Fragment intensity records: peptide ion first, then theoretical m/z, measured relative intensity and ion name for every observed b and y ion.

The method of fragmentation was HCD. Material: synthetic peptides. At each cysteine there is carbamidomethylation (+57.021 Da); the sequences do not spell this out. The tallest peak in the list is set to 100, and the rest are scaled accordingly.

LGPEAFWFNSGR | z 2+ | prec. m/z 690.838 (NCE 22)
171.113 | 2 b2
175.119 | 1 y1
232.140 | 2 y2
268.166 | 1 b3
319.172 | 4 y3
397.208 | 7 b4
433.215 | 9 y4
468.245 | 16 b5
580.284 | 20 y5
605.786 | 100 y10^2
615.314 | 16 b6
634.296 | 24 y11^2
766.363 | 31 y6
801.393 | 7 b7
913.432 | 31 y7
948.461 | 3 b8
984.469 | 13 y8
1062.504 | 1 b9
1113.511 | 2 y9
1149.536 | 1 b10
1206.558 | 1 b11
1210.564 | 1 y10
1267.585 | 2 y11

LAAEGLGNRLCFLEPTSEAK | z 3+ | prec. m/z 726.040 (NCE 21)
147.113 | 1 y1
185.128 | 5 b2
218.150 | 1 y2
256.166 | 2 b3
316.666 | 1 y6^2
385.208 | 3 b4
441.743 | 1 b9^2
442.230 | 1 b5
498.285 | 1 b10^2
555.314 | 1 b6
578.301 | 2 b11^2
632.325 | 4 y6
647.821 | 1 y11^2
651.835 | 1 b12^2
708.377 | 2 b13^2
725.872 | 20 y12^2
726.378 | 100 b8
761.368 | 2 y7
772.898 | 2 b14^2
782.893 | 1 y13^2
811.404 | 9 y14^2
867.946 | 3 y15^2
874.452 | 2 y8
896.457 | 11 y16^2
960.978 | 6 y17^2
996.496 | 10 y18^2
1021.520 | 1 y9
1032.015 | 2 y19^2
1181.551 | 1 y10

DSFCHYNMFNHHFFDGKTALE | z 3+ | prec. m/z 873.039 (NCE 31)
148.060 | 54 y1
203.066 | 19 b2
261.145 | 100 y2
350.135 | 16 b3
433.229 | 10 y4
510.165 | 17 b4
582.788 | 29 y10^2
618.346 | 26 y6
647.224 | 59 b5
651.317 | 13 y11^2
708.339 | 15 y12^2
727.274 | 30 b11^2
733.373 | 37 y7
795.804 | 45 b12^2
810.288 | 58 b6
847.393 | 20 y14^2
869.338 | 32 b13^2
880.441 | 36 y8
904.415 | 29 y15^2
924.331 | 33 b7
942.872 | 16 b14^2
985.946 | 26 y16^2
1000.386 | 49 b15^2
1027.510 | 47 y9
1028.896 | 40 b16^2
1054.476 | 16 y17^2
1055.371 | 39 b8
1092.944 | 29 b17^2
1134.491 | 20 y18^2
1164.568 | 31 y10
1202.439 | 32 b9
1316.482 | 45 b10
1453.541 | 24 b11